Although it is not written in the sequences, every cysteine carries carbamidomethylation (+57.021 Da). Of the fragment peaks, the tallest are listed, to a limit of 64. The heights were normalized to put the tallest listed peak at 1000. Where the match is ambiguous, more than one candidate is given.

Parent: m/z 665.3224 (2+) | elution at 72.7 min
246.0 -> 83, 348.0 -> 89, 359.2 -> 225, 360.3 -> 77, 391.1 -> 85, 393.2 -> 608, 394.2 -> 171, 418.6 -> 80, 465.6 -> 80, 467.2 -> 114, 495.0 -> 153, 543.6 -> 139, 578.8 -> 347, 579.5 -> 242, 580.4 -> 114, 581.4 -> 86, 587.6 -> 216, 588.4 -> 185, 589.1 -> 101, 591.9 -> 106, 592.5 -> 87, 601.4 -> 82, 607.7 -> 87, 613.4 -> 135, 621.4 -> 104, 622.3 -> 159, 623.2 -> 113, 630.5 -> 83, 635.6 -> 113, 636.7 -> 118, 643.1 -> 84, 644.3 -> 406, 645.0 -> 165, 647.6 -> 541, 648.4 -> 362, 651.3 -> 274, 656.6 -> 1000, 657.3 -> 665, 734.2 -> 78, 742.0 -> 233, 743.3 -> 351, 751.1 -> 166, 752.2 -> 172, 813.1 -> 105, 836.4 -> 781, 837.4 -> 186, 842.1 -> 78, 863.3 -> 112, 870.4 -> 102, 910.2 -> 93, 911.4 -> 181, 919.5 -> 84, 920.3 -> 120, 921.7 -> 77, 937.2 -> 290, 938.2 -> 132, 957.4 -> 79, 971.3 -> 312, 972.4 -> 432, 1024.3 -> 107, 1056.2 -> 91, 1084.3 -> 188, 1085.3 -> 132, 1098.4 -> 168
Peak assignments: y3 = 393.2 | y6 = 870.4 | y7 = 971.3 | y8 = 1084.3 | b2 = 246.0 | b3 = 359.2 | b6 = 751.1 | b7 = 937.2 | b6-NH3 = 734.2 | b7-NH3 = 920.3 | prec-H2O^2+ = 656.6 | b3 isotope = 360.3 | y3 isotope = 394.2 | b7 isotope = 938.2 | y8 isotope = 1085.3
Likeliest peptide: NMITQYWPDR(+6)
Estimated confidence: near certain
Other possibilities: none found
Mods: a heavy SILAC label on R10 | Theoretical neutral mass: 1328.6279 Da | Error: +1.8 ppm | Intensity explained: 29% | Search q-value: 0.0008 | From protein: Importin-7 (Ipo7, Q9EPL8) | Species: Mus musculus | Order not fixed by the main ion series: N1-M2, Q5-Y6, P8-R10

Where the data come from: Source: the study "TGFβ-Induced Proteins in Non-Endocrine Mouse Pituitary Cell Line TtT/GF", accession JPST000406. Organism: Mus musculus. Enzyme used for proteolysis: trypsin. The mass spectrometer used for acquisition was LTQ Orbitrap. Expect fragment mass errors of up to 0.5 m/z.